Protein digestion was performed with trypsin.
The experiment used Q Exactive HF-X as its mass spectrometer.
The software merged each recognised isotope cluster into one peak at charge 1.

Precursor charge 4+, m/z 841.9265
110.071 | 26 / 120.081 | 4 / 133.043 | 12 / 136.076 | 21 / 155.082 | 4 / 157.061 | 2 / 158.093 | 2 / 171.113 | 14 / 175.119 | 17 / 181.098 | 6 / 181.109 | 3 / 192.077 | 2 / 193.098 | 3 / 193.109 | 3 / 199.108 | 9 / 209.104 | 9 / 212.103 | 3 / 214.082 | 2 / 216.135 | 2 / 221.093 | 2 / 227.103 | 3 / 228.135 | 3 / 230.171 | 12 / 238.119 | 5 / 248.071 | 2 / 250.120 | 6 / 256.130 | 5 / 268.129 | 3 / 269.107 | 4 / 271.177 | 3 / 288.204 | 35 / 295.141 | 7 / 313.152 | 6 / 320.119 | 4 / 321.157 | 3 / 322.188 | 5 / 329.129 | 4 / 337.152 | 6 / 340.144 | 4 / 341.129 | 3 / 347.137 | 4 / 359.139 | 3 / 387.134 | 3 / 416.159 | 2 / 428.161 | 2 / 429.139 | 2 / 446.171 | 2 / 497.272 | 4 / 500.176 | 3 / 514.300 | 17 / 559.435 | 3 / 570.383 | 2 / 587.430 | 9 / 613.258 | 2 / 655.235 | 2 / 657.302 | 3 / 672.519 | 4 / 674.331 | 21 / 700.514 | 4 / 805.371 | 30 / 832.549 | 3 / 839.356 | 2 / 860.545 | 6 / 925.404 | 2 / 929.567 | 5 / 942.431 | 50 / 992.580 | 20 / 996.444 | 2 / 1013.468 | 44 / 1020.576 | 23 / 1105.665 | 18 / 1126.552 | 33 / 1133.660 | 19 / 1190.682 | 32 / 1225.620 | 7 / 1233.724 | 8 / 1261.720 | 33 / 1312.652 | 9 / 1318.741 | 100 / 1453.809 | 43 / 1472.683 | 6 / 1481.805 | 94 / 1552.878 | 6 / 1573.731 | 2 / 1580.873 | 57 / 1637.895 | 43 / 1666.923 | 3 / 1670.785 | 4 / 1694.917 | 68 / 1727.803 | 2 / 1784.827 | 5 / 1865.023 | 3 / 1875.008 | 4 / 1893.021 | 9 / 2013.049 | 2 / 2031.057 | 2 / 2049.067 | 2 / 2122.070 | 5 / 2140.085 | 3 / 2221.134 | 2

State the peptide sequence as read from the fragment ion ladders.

The precursor ion (m/z 841.9265, charge 4+) has a neutral mass of 3363.677 Da.

y ions, from the C-terminus, starting at water plus a proton (19.018):
y1 175.119: +156.101 = R
y2 288.204: +113.085 = L/I
y4 514.300: +226.096 = a gap that may be E + P (this step gives no order)
y5 674.331: +160.031 = C(+57.02)
y6 805.371: +131.040 = M
y7 942.431: +137.060 = H
y8 1013.468: +71.037 = A
y9 1126.552: +113.084 = L/I
y10 1225.620: +99.068 = V
y11 1312.652: +87.032 = S
y12 1472.683: +160.031 = C(+57.02)
y13 1573.731: +101.048 = T
y14 1670.785: +97.054 = P
y15 1727.803: +57.018 = G
y16 1784.827: +57.024 = G
MH+ exceeds the last y ion by 1579.86, corresponding to unidentified residues

b series | from N-terminus | start H+ (1.007):
b1 587.430: +586.423 = K(+229.16) with the terminal +229.16
b2 700.514: +113.084 = L/I
b3 860.545: +160.031 = C(+57.02)
b4 1020.576: +160.031 = C(+57.02)
b5 1133.660: +113.084 = L/I
b6 1190.682: +57.022 = G
b7 1261.720: +71.038 = A
b8 1318.741: +57.021 = G
b9 1481.805: +163.064 = Y
b10 1580.873: +99.068 = V
b11 1637.895: +57.022 = G
b12 1694.917: +57.022 = G
b14 1893.021: +198.104 = a gap that may be P + T (this step gives no order)
b16 2140.085: +247.064 = a gap that may be C(+57.02) + S (this step gives no order)

The steps fix (tmt)-K(tmt)LC(cam)C(cam)LGAGYVGGPTC(cam)SVLAHMC(cam)[226.096 Da]LR, where a mass stands for residues that they leave open. Any L could be I.

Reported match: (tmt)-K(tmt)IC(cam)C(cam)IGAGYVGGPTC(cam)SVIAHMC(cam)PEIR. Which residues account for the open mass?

The gap of 226.096 is PE, calculated 226.095.
Calculated mass 3363.679 Da; observed 3363.677 Da.

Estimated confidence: very high, 99%
Identified fragments: 1318.74 b8, 1481.81 b9, 1694.92 b12, 1580.87 b10, 942.43 y7, 1013.47 y8, 1637.90 b11, 1453.81 a9, 288.20 y2, 1261.72 b7, 1126.55 y9, 1190.68 b6, 805.37 y6, 110.07 Imm-H, 1020.58 b4, 136.08 Imm-Y, 674.33 y5, 992.58 a4, 1133.66 b5, 1105.67 a5, 175.12 y1, 514.30 y4, 171.11 int IG, 230.17 cleaved tag, 133.04 Imm-C(cam), 1893.02 b14, 199.11 int PT, 587.43 b1, 1312.65 y11, 209.10 int AH, 1233.72 a7, 1225.62 y10, 860.55 b3, 181.10 int PT-H2O, 1472.68 y12, 1552.88 a10, 313.15 int GGPT, 2122.07 b16-H2O, 322.19 int IAH, 256.13 int GPT, 238.12 int GPT-H2O, 1784.83 y16, 1875.01 b14-H2O, 497.27 y4-NH3, 269.11 int HM, 347.14 int C(cam)SV, 700.51 b2, 672.52 a2, 155.08 int GP, 340.14 int AHM, 329.13 int C(cam)SV-H2O, 1670.79 y14, 271.18 y2-NH3, 193.10 int GY-CO, 559.44 a1, 359.14 int PTC(cam), 500.18 int AHMC(cam), 387.13 int C(cam)PE, 227.10 int PE, 341.13 int PTC(cam)-H2O, 181.11 int AH-CO, 832.55 a3, 1865.02 a14, 2140.09 b16, 212.10 int GGP, 1666.92 a12, 657.30 y5-NH3, 429.14 int HMC(cam), 158.09 y1-NH3, 1727.80 y15, 248.07 int C(cam)S, 1573.73 y13, 416.16 int GPTC(cam), 446.17 int PTC(cam)S, 925.40 y7-NH3, 221.09 int GY, 2221.13 b17-H2O, 996.44 y8-NH3